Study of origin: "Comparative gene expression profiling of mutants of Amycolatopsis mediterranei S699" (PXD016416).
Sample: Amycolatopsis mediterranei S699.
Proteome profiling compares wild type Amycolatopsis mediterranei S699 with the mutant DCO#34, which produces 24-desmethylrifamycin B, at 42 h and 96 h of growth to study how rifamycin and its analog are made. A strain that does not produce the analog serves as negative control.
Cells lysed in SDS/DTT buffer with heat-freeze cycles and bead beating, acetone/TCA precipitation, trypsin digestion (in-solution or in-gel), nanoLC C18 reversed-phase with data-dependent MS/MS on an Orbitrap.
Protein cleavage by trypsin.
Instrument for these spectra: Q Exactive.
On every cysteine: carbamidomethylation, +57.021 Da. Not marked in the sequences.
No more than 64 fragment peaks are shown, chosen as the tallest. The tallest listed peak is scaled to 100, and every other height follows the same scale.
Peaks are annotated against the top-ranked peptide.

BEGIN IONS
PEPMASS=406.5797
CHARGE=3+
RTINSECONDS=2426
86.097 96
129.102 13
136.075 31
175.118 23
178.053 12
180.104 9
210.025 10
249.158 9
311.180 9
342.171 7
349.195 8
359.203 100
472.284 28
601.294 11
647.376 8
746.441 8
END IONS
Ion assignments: Imm-L/I (86.097), Imm-Y (136.075), y1 (175.118), y3^2 (180.104), y3-NH3 (342.171), y3 (359.203), y4 (472.284), b5 (647.376), b6 (746.441)
Hits:
1. IKLEYVLPSR, 0.90
Mods: none
Mass error: -0.6 ppm
Matched intensity: 81%
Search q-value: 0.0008
Protein: Large ribosomal subunit assembly factor BipA (bipA, A0A9R0P5I1)
Organism: Amycolatopsis mediterranei
Neutral mass: 1216.717 Da